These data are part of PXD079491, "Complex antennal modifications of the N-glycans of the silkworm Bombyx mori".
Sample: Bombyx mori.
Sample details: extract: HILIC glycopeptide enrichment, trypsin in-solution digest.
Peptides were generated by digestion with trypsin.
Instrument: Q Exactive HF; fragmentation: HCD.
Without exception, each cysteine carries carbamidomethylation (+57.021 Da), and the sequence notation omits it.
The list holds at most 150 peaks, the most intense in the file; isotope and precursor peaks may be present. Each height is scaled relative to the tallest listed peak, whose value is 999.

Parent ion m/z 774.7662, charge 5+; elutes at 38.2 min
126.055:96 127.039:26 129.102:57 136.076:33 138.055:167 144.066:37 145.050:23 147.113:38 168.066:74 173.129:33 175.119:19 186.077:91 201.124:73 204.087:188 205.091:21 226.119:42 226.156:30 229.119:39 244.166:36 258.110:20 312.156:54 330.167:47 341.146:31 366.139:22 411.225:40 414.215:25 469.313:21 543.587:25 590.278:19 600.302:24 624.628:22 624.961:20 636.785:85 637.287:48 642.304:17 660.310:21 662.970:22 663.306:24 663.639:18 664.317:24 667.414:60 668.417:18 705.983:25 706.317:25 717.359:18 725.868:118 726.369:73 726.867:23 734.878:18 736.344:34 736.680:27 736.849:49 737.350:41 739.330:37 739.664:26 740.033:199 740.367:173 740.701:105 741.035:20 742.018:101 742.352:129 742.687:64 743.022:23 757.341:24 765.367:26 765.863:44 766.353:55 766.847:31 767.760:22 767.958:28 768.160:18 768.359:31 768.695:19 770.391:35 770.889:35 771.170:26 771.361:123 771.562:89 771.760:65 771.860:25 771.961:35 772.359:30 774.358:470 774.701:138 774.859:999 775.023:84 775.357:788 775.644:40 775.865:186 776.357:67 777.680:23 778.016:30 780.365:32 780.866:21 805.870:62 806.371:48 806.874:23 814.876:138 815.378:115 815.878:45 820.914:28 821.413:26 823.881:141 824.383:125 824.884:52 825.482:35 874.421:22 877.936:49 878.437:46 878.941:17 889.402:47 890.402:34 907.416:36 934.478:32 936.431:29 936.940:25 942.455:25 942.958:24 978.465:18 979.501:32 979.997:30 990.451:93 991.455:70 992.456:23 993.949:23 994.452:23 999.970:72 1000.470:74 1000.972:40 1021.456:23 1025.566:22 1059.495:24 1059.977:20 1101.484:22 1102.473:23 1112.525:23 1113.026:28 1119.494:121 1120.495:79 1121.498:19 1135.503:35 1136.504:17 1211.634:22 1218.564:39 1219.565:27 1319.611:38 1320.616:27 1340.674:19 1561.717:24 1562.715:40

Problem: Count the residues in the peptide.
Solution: 36 residues.

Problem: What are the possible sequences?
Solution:
- TVRPDEVHHQSGESSPQDENTAQEGEAEGTPTPKPK (prob. 99%)

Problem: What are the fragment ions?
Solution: 147.113: y1, 244.166: y2, 469.313: y4, 667.414: y6, 825.482: y8, 1025.566: y10, 1211.634: y12, 1340.674: y13, 770.391: y15(2+), 820.914: y16(2+), 877.936: y17(2+), 942.455: y18(2+), 999.970: y19(2+), 1112.525: y21(2+), 742.018: y21(3+), 201.124: b2, 934.478: b8, 600.302: b10(2+), 736.849: b13(2+), 780.365: b14(2+), 823.881: b15(2+), 936.431: b17(2+), 624.628: b17(3+), 993.949: b18(2+), 662.970: b18(3+), 705.983: b19(3+), 777.680: b21(3+), 129.102: y1-H2O, 226.156: y2-H2O, 725.868: y14-H2O(2+), 814.876: b15-H2O(2+), 173.129: a2, 771.361: precursor-NH3(5+), 258.110: int(GEA), 341.146: int(PQD), 624.961: b17(3+) 13C, 663.306: b18(3+) 13C, 663.639: b18(3+) 13C2, 668.417: y6 13C, 706.317: b19(3+) 13C, 726.369: y14-H2O(2+) 13C, 726.867: y14-H2O(2+) 13C2, 737.350: b13(2+) 13C, 742.352: y21(3+) 13C, 742.687: y21(3+) 13C2, 743.022: y21(3+) 13C3, 770.889: y15(2+) 13C, 771.562: precursor-NH3(5+) 13C, 771.760: precursor-NH3(5+) 13C2, 771.961: precursor-NH3(5+) 13C3, 778.016: b21(3+) 13C, 780.866: b14(2+) 13C, 815.378: b15-H2O(2+) 13C, 815.878: b15-H2O(2+) 13C2, 821.413: y16(2+) 13C, 824.383: b15(2+) 13C, 824.884: b15(2+) 13C2, 878.437: y17(2+) 13C, 878.941: y17(2+) 13C2, 936.940: b17(2+) 13C, 942.958: y18(2+) 13C, 994.452: b18(2+) 13C, 1000.470: y19(2+) 13C, 1000.972: y19(2+) 13C2, 1113.026: y21(2+) 13C

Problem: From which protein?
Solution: Constitutive coactivator of PPAR-gamma-like protein 1 (A0A8R2DP16), residues 848 to 883 (shared; other genes: 1).

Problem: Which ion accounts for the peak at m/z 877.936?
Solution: m/z 877.936 corresponds to y17(2+), i.e. the last 17 residues (NTAQEGEAEGTPTPKPK), charge 2+.

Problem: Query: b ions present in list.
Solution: b2, b8, b10, b13, b14, b15, b17, b18, b19 and b21.